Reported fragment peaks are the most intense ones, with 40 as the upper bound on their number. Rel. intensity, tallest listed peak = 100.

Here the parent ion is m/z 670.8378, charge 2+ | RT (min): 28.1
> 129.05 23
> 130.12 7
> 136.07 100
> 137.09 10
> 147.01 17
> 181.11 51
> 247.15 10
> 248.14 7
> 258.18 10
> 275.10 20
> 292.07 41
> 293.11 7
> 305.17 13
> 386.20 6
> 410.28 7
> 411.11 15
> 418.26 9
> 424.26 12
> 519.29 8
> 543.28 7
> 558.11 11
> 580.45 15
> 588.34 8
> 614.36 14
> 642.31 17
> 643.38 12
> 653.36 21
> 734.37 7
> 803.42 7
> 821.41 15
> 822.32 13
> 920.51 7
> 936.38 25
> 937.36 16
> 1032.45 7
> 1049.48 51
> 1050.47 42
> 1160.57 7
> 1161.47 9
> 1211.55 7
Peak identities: 147.01 = y1 +K, 305.17 = y3 +SA, 418.26 = y4 +I, 519.29 = y5 +T, 734.37 = y7 +NT, 821.41 = y8 +S, 411.11 = y8++, 936.38 = y9 +D, 1049.48 = y10 +L, 292.07 = b2 +YQ, 822.32 = b7, 129.05 = y1-H2O, 803.42 = y8-H2O, 1032.45 = y10-NH3, 1160.57 = y11-NH3, 580.45 = y11-H2O++, 275.10 = b2-NH3, 937.36 = y9 isotope, 1050.47 = y10 isotope
Assignment: YQLDSNTTISAK 99%
PTMs: none
Chemical formula: C57H93N15O22
Precursor mass error: -0.7 ppm
Intensity explained: 51%
Observed mass: 1339.661 Da

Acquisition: The sample was sourced from Xenopus laevis. Experimental condition: material: egg extract; extract: biotinylated H3.3 N-terminal tail peptide pull-down, streptavidin beads. The peptides result from digestion with trypsin. Note that the data were acquired on Orbitrap Fusion with HCD fragmentation. Expect fragment mass errors of up to 0.5 m/z.